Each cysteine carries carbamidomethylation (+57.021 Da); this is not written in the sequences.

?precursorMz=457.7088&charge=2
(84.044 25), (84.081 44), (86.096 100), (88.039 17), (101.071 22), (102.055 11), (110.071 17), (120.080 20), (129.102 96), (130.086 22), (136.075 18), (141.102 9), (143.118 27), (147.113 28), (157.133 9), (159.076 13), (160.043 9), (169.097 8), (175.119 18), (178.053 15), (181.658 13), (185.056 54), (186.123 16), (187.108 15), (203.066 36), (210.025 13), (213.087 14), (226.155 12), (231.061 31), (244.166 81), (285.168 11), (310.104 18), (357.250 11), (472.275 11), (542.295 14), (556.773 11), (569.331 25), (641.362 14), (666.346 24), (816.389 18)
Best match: DDS(fo)PDLPK [0.85]; (fo)-DDSPDLPK [0.05]
The doubt is over which residue is modified.
PTMs: formylation on S3; Theoretical neutral mass: 913.4029 Da; Bond coverage: 6 of 7; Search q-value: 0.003; Protein match: Albumin (ALB, P02769); Position in protein: 131-138; Precursor neutral mass: 913.403 Da
Explained peaks, taking the likeliest candidate: imm. K-NH3 84.08; imm. L/I 86.10; a1 88.04; y1-H2O 129.10; y1-NH3 130.09; y1 147.11; a2 203.07; internal-S(fo)P 213.09; y2-H2O 226.16; b2 231.06; y2 244.17; y5^2 285.17; y3 357.25; y4 472.28; y5 569.33; y6-H2O 666.35

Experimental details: Sample organism: Mus musculus. Sample details: material: keratinocytes; genotype: Cre-inducible TurboID-MAP3K1 transgenic. Protease for the digest: trypsin. Precursors were fragmented using HCD; instrument: Orbitrap Eclipse.